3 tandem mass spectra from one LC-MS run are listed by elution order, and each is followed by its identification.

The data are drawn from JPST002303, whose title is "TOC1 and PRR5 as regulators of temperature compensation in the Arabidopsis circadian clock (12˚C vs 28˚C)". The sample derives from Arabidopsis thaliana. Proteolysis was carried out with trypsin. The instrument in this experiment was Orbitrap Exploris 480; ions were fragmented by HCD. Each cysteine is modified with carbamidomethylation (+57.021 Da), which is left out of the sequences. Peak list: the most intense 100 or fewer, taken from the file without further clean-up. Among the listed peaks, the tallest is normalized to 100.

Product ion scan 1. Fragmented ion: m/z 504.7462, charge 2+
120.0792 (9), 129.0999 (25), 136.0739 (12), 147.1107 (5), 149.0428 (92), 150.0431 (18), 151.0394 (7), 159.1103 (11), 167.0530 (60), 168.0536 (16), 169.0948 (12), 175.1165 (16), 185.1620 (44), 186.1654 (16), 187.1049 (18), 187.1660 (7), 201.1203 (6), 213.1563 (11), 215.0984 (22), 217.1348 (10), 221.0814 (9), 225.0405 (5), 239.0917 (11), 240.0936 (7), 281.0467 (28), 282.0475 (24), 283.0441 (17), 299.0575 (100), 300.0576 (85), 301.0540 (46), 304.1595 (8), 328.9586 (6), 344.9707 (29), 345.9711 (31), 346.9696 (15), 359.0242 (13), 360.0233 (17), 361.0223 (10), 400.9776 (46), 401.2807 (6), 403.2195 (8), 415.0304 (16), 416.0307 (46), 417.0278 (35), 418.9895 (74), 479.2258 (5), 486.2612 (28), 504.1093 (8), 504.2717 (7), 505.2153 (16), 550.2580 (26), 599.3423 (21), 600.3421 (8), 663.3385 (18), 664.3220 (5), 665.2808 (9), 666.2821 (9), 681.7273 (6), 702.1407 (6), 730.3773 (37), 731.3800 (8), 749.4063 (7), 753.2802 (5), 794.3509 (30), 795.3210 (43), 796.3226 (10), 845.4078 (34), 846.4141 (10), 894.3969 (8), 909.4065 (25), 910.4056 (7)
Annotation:
y1: 175.12
y2: 304.16
y3: 403.22
y4: 550.26
y5: 663.34
y7: 909.41
b2: 215.10
y4-CH4SO: 486.26
y5-CH4SO: 599.34
y6-CH4SO: 730.38
y7-CH4SO: 845.41
a2: 187.10
y5-CH4SO isotope: 600.34
y6-CH4SO isotope: 731.38
y7-CH4SO isotope: 846.41
y7 isotope: 910.41
Sequences that fit:
#1 VDMLM[Oxidation]VER | 90%
Share of listed intensity explained: 20% | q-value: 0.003 | Measured neutral mass: 1007.478 Da

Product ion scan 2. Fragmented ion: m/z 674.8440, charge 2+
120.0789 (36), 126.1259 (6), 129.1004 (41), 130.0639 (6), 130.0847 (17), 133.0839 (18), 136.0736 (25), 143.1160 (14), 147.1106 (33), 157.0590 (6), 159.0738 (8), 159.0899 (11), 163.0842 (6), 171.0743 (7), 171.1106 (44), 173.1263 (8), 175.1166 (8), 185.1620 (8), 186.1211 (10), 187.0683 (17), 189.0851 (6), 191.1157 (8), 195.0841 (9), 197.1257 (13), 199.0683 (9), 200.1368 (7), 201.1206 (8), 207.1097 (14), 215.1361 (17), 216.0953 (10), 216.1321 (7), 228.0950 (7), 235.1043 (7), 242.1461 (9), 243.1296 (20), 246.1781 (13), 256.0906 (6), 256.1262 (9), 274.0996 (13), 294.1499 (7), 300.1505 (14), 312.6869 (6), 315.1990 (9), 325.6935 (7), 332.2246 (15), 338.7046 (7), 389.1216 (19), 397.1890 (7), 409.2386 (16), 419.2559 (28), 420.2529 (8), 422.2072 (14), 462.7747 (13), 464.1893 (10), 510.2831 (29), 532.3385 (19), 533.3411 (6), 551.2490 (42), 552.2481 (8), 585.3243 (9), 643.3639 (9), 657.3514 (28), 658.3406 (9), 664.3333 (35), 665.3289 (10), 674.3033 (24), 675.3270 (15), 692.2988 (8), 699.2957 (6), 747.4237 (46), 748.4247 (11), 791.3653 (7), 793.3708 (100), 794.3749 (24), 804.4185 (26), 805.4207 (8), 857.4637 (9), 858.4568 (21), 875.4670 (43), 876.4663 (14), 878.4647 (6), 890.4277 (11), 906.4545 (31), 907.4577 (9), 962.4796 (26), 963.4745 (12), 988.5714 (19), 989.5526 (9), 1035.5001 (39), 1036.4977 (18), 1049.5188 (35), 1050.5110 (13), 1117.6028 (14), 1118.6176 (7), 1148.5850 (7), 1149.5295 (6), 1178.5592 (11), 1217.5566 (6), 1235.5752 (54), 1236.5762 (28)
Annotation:
y1: 147.11
y2: 246.18
y3: 409.24
y4: 510.28
y5: 657.35
y6: 804.42
y8: 962.48
y9: 1049.52
y10: 1178.56
y11: 1235.58
b2: 171.11
b3: 300.15
y1-H2O: 129.10
y1-NH3: 130.08
y11-H2O: 1217.56
a2: 143.12
GES-H2O internal: 256.09
GES internal: 274.10
F immonium: 120.08
Y immonium: 136.07
y6 isotope: 805.42
y8 isotope: 963.47
y11 isotope: 1236.58
Sequences that fit:
#1 IGESSAFFTYVK | 99%
Share of listed intensity explained: 33% | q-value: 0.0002 | Measured neutral mass: 1347.673 Da

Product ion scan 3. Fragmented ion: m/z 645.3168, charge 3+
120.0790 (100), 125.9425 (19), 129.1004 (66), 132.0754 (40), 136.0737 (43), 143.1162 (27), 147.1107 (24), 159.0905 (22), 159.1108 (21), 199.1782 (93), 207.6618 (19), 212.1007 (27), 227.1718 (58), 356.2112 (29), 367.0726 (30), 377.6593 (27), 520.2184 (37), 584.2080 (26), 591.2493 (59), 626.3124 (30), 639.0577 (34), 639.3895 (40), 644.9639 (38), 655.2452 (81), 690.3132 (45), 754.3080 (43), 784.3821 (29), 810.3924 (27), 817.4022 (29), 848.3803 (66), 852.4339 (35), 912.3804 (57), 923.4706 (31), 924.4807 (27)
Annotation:
y4: 584.21
y5: 655.25
y6: 754.31
y6++: 377.66
y8: 912.38
b2: 227.17
b3: 356.21
b8: 852.43
b9: 923.47
y5-CH4SO: 591.25
y6-CH4SO: 690.31
y8-CH4SO: 848.38
a2: 199.18
b9 isotope: 924.48
Sequences that fit:
#1 LLEIDPNGAVSAVADM[Oxidation]M[Oxidation]R | 90%
Share of listed intensity explained: 49% | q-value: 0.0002 | Measured neutral mass: 1932.929 Da